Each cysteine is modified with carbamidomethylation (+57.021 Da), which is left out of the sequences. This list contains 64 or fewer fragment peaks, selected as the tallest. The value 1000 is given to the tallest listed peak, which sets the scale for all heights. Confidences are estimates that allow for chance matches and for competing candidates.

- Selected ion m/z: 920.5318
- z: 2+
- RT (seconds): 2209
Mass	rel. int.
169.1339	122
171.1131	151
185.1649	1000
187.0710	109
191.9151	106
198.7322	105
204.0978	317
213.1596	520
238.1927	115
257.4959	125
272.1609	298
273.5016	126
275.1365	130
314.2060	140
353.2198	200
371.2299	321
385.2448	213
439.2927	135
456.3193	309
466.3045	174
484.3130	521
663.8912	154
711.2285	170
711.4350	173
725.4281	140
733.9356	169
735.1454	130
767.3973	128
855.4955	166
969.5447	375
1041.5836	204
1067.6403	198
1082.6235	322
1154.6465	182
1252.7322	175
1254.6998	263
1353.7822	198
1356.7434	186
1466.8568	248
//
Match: VLTGLINKIDKEAAVANA
Assignment confidence: 99%
Calculated monoisotopic mass: 1839.0466 Da
Mass error: +1.3 ppm
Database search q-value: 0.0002
From protein: Malonyl CoA-acyl carrier protein transacylase (Fjoh_1730, A5FJ54)
Residues: 273-290
Measured neutral mass: 1839.049 Da
What each peak is:
- 171.1131: internal GL
- 185.1649: a2
- 187.0710: y2-NH3
- 204.0978: y2
- 213.1596: b2
- 272.1609: internal LTG
- 275.1365: y3
- 314.2060: b3
- 353.2198: b4-H2O
- 371.2299: b4
- 385.2448: internal LTGL
- 456.3193: a5
- 466.3045: b5-H2O
- 484.3130: b5
- 711.4350: b7
- 725.4281: b14-NH3++
- 733.9356: b14++
- 1067.6403: b10
- 1356.7434: y13
- 1466.8568: b14

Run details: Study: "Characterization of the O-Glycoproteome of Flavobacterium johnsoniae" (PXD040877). The sample is from Flavobacterium johnsoniae UW101. Conditions of this sample: strain: UW101; extract: SDS-PAGE gel bands, trypsin digest. Cleavage enzyme: trypsin. Instrument of acquisition: Orbitrap Fusion Lumos.